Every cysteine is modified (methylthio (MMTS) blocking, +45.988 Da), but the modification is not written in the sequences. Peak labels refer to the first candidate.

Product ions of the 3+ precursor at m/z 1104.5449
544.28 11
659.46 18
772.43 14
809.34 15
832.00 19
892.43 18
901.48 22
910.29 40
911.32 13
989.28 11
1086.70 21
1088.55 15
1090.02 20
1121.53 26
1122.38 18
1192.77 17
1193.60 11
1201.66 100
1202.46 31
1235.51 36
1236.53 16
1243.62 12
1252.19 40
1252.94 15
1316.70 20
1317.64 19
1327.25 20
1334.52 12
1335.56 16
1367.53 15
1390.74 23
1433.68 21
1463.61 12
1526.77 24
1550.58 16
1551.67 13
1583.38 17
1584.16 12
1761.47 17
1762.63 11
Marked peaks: {"544.28": "y5", "659.46": "y6", "772.43": "y7", "901.48": "y8", "1121.53": "y10", "1235.51": "y11", "1334.52": "y12", "1550.58": "y14", "1088.55": "y20++", "1201.66": "y22++", "1252.19": "y23++", "1433.68": "y26++", "809.34": "b7", "910.29": "b8", "1335.56": "b12", "832.00": "b15++", "1327.25": "b24++", "1526.77": "b28++", "1583.38": "b29++", "892.43": "b8-H2O", "1316.70": "y24++ or y12-H2O", "1463.61": "y13 or b13", "911.32": "b8 isotope", "1122.38": "y10 isotope", "1236.53": "y11 isotope", "1551.67": "y14 isotope"}
Possible peptides:
1. AFQVSFETPEQAQQAVSEVNGYEIDGNILK | 99%
Mods: none | Chemical formula: C146H223N37O51 | Precursor mass error: +4.1 ppm | Bond coverage: 16 of 29 | Observed mass: 3310.613 Da

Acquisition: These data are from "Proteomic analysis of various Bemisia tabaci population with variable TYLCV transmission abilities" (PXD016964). Sample: Bemisia tabaci. Recorded for this sample: material: whole adult insects; medium: cotton seedlings. Digestion of the proteins employed trypsin. Instrument used: LTQ Orbitrap Velos. Fragment m/z values are accurate only to about 0.5.